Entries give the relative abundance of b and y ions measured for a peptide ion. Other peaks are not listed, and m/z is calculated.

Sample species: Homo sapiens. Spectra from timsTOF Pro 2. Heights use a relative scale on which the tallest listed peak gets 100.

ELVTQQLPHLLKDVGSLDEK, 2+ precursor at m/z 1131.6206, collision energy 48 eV
391.18|100% "y3"
747.39|66% "y7"
699.37|63% "b6"
862.42|39% "y8"
990.51|38% "y9"
1046.56|34% "b9"
1450.79|30% "y13"
812.45|29% "b7"
648.32|16% "y6"
504.27|13% "y4"
1671.94|13% "b15"

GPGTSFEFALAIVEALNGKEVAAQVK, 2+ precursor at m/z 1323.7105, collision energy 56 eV
516.31|100% "y5"
1078.52|84% "b11"
374.24|75% "y3"
872.52|60% "y8"
1290.67|47% "b13"
615.38|46% "y6"
1227.71|39% "y12"
1007.48|35% "b10"
1639.94|19% "y16"
1043.58|18% "y10"
1191.60|18% "b12"

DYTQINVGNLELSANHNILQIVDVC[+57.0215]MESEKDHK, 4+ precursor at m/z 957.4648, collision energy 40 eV
508.20|100% "b4"
834.40|51% "b7"
735.33|48% "b6"
527.29|44% "y4"
621.29|43% "b5"
1497.23|26% "y26++"
1005.46|11% "b9"
743.37|10% "y6"

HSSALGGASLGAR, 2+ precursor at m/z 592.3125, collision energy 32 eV
225.10|100% "b2"
688.37|95% "y8"
383.17|80% "b4"
631.35|78% "y7"
959.53|53% "y11"
1046.56|51% "y12"
768.36|50% "b9"
681.33|47% "b8"
496.25|39% "b5"
872.49|24% "y10"
312.13|22% "b3"
801.46|21% "y9"
503.29|18% "y5"
574.33|9% "y6"

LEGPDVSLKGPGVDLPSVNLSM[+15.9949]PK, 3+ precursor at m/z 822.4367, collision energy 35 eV
494.76|100% "y9++"
811.42|58% "b8"
243.13|46% "b2"
512.24|46% "b5"
939.51|44% "b9"
1112.09|42% "y22++"
891.46|39% "y8"
804.43|37% "y7"
682.86|35% "b14++"
478.23|34% "y4"
884.49|34% "y17++"
391.20|33% "y3"
1035.05|33% "y20++"
1249.68|30% "b13"
1101.60|27% "y10"
397.21|26% "b4"
658.35|26% "y12++"
1083.58|24% "y21++"
1477.79|23% "b15"
1216.62|21% "y11"
928.00|19% "y18++"
300.16|17% "b3"
977.54|17% "y19++"
705.36|15% "y6"
1364.71|14% "b14"
551.30|9% "y10++"
591.32|9% "y5"
611.30|8% "b6"
446.23|7% "y8++"
1469.77|7% "y14"
739.40|7% "b15++"
988.51|7% "y9"

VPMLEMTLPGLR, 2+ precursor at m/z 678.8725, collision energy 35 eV
441.25|100% "b4"
787.45|60% "y7"
442.28|43% "y4"
916.49|39% "y8"
656.41|36% "y6"
1257.67|33% "y11"
1029.58|15% "y9"
1160.62|15% "y10"

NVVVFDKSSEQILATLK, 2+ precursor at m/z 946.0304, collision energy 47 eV
889.48|100% "b8"
313.19|79% "b3"
559.32|67% "b5"
1332.74|58% "y12"
674.35|57% "b6"
1089.61|57% "y10"
432.28|50% "y4"
361.24|48% "y3"
786.51|38% "y7"
1479.81|31% "y13"
802.45|28% "b7"
412.26|24% "b4"
545.37|24% "y5"
1105.55|24% "b10"
1217.71|13% "y11"
1578.87|12% "y14"

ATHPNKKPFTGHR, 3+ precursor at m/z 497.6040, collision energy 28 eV
470.25|100% "y4"
521.25|51% "b5"
369.20|36% "y3"
617.32|16% "y5"
714.37|16% "y6"

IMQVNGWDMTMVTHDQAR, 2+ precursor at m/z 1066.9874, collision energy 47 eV
829.40|100% "b7"
1058.50|90% "y9"
374.21|75% "y3"
373.19|69% "b3"
826.42|65% "y7"
489.24|59% "y4"
472.26|58% "b4"
643.32|52% "b6"
957.46|45% "y8"
1189.55|43% "y10"
1304.57|38% "y11"
586.30|36% "b5"
1490.65|30% "y12"
626.30|27% "y5"
1547.67|23% "y13"
1507.67|22% "b13"
944.43|21% "b8"
1661.72|21% "y14"
727.35|14% "y6"
1075.47|10% "b9"

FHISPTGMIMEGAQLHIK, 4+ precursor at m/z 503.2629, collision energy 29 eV
398.22|100% "b3"
984.50|98% "b9"
709.44|54% "y6"
740.37|45% "b7"
871.41|24% "b8"
285.13|23% "b2"
260.20|22% "y2"
638.40|22% "y5"
397.26|21% "y3"
895.50|21% "y8"
1026.54|11% "y9"
485.25|10% "b4"
510.34|10% "y4"
766.46|10% "y7"

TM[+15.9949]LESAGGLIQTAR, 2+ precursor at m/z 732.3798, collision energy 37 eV
347.20|100% "y3"
246.16|77% "y2"
362.17|77% "b3"
1215.67|69% "y12"
1102.59|67% "y11"
701.43|61% "y6"
588.35|57% "y5"
758.45|52% "y7"
475.26|44% "y4"
973.54|43% "y10"
886.51|42% "y9"
989.50|36% "b10"
249.09|31% "b2"
763.33|27% "b8"
815.47|27% "y8"
491.22|24% "b4"
1117.56|24% "b11"
649.29|23% "b6"